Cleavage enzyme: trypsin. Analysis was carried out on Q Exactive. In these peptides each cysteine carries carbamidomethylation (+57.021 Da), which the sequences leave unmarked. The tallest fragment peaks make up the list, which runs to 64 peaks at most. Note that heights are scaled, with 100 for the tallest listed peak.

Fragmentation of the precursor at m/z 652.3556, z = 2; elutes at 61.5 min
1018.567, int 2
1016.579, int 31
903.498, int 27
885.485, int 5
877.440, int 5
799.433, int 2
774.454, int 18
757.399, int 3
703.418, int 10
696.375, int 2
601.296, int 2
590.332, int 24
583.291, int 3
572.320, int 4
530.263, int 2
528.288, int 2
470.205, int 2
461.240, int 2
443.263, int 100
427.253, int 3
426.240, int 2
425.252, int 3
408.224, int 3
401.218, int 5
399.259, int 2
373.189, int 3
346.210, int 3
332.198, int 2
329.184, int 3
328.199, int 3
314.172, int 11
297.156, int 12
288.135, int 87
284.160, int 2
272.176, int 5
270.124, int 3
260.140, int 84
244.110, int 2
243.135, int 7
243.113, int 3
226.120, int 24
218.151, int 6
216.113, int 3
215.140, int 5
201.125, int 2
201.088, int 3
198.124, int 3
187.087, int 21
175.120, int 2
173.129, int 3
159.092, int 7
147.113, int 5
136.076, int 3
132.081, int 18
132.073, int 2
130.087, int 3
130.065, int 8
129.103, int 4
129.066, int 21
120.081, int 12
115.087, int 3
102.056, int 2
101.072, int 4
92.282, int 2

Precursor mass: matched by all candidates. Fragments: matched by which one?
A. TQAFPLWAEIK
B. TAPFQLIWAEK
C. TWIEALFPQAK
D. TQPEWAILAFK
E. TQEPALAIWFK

Option C: TWIEALFPQAK. Ion types: b and y; matched: 1 for A, 1 for B, 13 for C, 1 for D and 1 for E.

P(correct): 99%
Marked peaks: 147.11 [y1] | 218.15 [y2] | 346.21 [y3] | 443.26 [y4] | 590.33 [y5] | 703.42 [y6] | 774.45 [y7] | 903.50 [y8] | 1016.58 [y9] | 288.14 [b2] | 401.22 [b3] | 530.26 [b4] | 601.30 [b5] | 129.10 [y1-H2O] | 130.09 [y1-NH3] | 201.13 [y2-NH3] | 328.20 [y3-H2O] | 329.18 [y3-NH3] | 425.25 [y4-H2O] | 426.24 [y4-NH3] | 885.49 [y8-H2O] | 270.12 [b2-H2O] | 583.29 [b5-H2O] | 696.38 [b6-H2O] | 260.14 [a2] | 198.12 [PQ-CO internal] | 201.09 [EA internal] | 215.14 [IE-CO internal] | 226.12 [PQ internal] | 243.14 [IE internal] | 297.16 [PQA internal] | 314.17 [IEA internal] | 332.20 [ALF internal] | 373.19 [FPQ internal] | 461.24 [EALF internal] | 101.07 [imm Q] | 102.06 [imm E] | 120.08 [imm F] | 159.09 [imm W]